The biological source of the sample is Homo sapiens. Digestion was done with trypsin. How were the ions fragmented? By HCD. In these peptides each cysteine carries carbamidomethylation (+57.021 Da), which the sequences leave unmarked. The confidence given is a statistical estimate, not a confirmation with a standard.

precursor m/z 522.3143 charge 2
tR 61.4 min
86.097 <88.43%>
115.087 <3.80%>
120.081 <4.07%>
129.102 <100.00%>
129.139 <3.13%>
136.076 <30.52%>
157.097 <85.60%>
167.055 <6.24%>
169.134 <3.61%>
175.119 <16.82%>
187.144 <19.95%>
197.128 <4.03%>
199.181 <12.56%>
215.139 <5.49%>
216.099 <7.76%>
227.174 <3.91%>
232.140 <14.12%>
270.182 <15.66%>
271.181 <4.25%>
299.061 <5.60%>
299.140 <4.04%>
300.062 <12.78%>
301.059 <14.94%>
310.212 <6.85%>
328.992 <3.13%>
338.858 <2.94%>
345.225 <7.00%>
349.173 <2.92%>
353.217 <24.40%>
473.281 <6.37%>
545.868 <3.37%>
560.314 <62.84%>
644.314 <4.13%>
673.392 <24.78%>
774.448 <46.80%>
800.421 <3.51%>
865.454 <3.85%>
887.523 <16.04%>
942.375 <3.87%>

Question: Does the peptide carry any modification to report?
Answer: Yes, carbamylation on the N-terminus.

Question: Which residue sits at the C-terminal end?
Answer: R, that is, arginine.

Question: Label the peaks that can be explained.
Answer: 175.119 = y1 | 232.140 = y2 | 345.225 = y3 | 473.281 = y4 | 560.314 = y5 | 673.392 = y6 | 774.448 = y7 | 887.523 = y8 | 157.097 = b1 | 270.182 = b2 | 353.217 = b3-H2O | 129.102 = a1 | 187.144 = LT-CO internal | 197.128 = LT-H2O internal | 215.139 = LT internal | 216.099 = SQ internal | 86.097 = immonium L/I

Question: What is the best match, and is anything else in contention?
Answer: [+43.0058]-ILTLSQIGR
Match confidence: 0.99

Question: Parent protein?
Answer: 26S proteasome non-ATPase regulatory subunit 5 (PSMD5, Q16401), residues 101 to 109.

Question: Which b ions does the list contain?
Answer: b1 and b2.